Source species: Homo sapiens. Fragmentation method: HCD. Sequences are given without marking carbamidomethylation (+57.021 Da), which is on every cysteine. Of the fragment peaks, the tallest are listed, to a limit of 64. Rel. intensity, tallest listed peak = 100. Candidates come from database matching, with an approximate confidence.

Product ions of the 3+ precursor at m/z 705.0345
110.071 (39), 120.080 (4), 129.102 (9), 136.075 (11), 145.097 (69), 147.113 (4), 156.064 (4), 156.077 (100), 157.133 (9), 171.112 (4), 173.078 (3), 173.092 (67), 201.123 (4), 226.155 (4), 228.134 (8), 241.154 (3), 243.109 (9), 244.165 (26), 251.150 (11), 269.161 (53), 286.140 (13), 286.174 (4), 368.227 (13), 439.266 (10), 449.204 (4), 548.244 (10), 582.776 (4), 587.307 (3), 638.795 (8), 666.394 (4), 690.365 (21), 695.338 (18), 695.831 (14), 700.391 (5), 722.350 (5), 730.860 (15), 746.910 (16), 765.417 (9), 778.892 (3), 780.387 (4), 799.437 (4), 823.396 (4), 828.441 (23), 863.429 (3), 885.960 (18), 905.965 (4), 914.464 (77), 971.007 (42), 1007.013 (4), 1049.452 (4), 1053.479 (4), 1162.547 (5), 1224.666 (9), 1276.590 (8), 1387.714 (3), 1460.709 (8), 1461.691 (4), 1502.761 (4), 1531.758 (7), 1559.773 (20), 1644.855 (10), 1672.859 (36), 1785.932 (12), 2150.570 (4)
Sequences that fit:
1. TAIGDYLGEREELNLAVLH (confidence 0.99)
Mods: none
Molecular formula: C93H149N25O31
Monoisotopic mass: 2112.0851 Da
Precursor mass error: -1.6 ppm
Intensity explained: 65%
From protein: Cytohesin-2 (CYTH2, Q99418)
Protein's organism: Homo sapiens
Neutral mass: 2112.082 Da
Identified fragments: 156.077 y1 | 269.161 y2 | 368.227 y3 | 439.266 y4 | 666.394 y6 | 690.365 y12++ | 746.910 y13++ | 828.441 y14++ | 885.960 y15++ | 914.464 y16++ | 971.007 y17++ | 173.092 b2 | 286.174 b3 | 251.150 y2-H2O | 145.097 a2 | 171.112 int(IG) | 228.134 int(LN) | 286.140 int(IGD) | 449.204 int(IGDY) | 110.071 immonium H | 136.075 immonium Y